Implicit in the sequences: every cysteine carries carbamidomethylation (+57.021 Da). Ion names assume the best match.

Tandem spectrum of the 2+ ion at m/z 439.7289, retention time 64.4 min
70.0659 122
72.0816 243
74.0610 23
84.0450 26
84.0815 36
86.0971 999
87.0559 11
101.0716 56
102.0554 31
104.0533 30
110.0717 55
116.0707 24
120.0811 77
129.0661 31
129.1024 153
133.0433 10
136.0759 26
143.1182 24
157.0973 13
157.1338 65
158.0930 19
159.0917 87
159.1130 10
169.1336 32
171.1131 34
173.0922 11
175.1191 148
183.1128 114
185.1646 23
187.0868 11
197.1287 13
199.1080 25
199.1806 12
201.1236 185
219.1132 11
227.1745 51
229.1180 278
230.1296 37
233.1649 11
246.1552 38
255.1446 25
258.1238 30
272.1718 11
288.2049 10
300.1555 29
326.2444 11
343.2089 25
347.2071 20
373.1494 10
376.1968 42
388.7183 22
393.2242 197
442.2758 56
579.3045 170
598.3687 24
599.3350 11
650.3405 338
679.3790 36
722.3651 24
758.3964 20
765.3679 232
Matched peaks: 86.10 (imm(L/I)), 120.08 (imm(F)), 158.09 (y1-NH3+), 159.09 (imm(W)), 175.12 (y1+), 201.12 (a2+), 219.11 (FA internal), 229.12 (b2+), 230.13 (AW-CO internal), 246.16 (y2+), 258.12 (AW internal), 300.16 (b3+), 373.15 (DAW internal), 376.20 (y3-NH3+), 393.22 (y3+), 579.30 (y4+), 650.34 (y5+), 765.37 (y6+)
Candidates:
1. LDAWFAR (near certain)
Modifications: none
Error: -1.6 ppm
Backbone bonds with an ion: 6 of 6
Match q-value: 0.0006
From protein: Ribonuclease VapC (vapC, A0ABX6EK60)
Residues: 63-69
Measured neutral mass: 877.443 Da
Order not fixed by the main ion series: none

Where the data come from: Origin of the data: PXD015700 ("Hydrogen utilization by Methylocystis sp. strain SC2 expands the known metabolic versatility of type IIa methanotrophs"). Species sampled: Methylocystis hydrogenophila. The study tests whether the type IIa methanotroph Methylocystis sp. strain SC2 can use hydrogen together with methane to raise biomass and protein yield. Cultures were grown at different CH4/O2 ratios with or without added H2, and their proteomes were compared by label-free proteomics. Conditions of this sample: strain: SC2; material: cells. Protease: trypsin. The instrument used was Q Exactive.